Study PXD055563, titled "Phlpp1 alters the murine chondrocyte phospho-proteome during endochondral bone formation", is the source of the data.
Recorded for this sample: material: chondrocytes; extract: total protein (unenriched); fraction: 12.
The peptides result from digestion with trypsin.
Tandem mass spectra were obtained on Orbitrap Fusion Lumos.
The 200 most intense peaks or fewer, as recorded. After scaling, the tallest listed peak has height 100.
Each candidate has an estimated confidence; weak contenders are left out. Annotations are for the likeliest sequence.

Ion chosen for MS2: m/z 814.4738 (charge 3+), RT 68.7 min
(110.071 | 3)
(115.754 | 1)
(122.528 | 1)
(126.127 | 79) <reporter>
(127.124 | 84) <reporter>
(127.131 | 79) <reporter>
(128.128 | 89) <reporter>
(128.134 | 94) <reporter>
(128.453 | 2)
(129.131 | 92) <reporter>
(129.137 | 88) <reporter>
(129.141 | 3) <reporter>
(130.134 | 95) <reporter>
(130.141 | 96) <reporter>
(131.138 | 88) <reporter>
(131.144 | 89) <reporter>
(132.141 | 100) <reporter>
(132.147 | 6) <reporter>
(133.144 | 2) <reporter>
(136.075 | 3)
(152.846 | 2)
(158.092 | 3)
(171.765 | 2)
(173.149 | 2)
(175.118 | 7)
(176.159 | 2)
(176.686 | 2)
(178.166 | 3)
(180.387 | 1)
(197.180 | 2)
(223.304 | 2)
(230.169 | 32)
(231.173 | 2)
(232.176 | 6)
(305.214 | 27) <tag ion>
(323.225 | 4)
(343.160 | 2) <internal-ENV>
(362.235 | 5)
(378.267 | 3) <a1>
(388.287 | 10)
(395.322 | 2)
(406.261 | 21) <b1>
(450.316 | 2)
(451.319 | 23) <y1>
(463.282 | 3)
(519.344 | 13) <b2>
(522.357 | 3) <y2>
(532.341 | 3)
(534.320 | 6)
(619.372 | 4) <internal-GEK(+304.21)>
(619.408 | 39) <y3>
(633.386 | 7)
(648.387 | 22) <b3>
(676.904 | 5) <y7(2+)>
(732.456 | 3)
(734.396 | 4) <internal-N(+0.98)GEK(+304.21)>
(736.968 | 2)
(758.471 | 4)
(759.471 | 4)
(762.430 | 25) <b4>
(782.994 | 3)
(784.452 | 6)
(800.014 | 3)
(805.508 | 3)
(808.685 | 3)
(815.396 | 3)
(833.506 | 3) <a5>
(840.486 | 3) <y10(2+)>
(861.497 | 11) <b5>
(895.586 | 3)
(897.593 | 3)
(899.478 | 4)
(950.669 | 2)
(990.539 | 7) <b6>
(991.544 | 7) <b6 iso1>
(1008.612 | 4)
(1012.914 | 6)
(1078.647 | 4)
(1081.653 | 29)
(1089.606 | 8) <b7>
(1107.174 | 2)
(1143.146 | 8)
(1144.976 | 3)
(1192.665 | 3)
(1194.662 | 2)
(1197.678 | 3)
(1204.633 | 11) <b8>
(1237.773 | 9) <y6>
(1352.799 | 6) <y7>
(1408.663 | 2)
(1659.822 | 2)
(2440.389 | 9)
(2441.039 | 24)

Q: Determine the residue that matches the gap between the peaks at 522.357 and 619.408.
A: A gap of 97.051 fits proline (P), residue mass 97.053.

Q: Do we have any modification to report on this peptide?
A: Yes: a TMTpro tag on the N-terminus, deamidation on N8, a TMTpro tag on K11 and a TMTpro tag on K14.

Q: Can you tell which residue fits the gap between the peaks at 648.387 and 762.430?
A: Difference 114.043, in line with asparagine (N) (residue mass 114.043).

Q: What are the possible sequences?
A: (+304.21)-TLENVEVN(+0.98)GEK(+304.21)PAK(+304.21) (prob. 99%)

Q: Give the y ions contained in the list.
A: y1, y2, y3, y6, y7 and y10.

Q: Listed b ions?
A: b1, b2, b3, b4, b5, b6, b7 and b8.